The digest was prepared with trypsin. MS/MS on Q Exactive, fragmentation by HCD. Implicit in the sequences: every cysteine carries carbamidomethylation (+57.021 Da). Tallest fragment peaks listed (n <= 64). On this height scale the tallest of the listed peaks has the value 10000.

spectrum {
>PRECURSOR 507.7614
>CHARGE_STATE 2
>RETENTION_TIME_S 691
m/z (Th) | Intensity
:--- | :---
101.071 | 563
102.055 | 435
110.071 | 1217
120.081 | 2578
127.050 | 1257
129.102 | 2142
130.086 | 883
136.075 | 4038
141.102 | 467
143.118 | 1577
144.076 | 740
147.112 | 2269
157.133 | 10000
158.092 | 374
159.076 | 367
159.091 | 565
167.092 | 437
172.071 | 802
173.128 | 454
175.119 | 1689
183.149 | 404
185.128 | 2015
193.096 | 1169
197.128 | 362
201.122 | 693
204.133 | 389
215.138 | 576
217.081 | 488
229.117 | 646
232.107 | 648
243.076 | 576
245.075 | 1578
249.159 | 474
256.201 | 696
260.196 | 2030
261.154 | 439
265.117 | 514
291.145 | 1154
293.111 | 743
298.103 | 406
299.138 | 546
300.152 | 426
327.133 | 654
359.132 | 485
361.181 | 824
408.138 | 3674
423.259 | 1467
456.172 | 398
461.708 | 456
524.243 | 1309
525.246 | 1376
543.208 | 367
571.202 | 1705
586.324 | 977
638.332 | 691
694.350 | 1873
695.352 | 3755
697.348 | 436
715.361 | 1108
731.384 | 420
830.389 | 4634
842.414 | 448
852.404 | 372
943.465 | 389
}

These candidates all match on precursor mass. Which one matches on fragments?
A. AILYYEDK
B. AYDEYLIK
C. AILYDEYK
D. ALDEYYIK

Best fit: D
Matches among the b and y ions: 4 for A, 3 for B, 4 for C and 9 for D.

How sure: 0.99
Ions assigned: 147.112 = y1+, 260.196 = y2+, 423.259 = y3+, 586.324 = y4+, 715.361 = y5+, 830.389 = y6+, 943.465 = y7+, 185.128 = b2+, 300.152 = b3+, 129.102 = y1-H2O+, 130.086 = y1-NH3+, 697.348 = y5-H2O+, 157.133 = a2+, 408.138 = internal DEY, 456.172 = internal EYY, 571.202 = internal DEYY, 102.055 = imm E, 136.075 = imm Y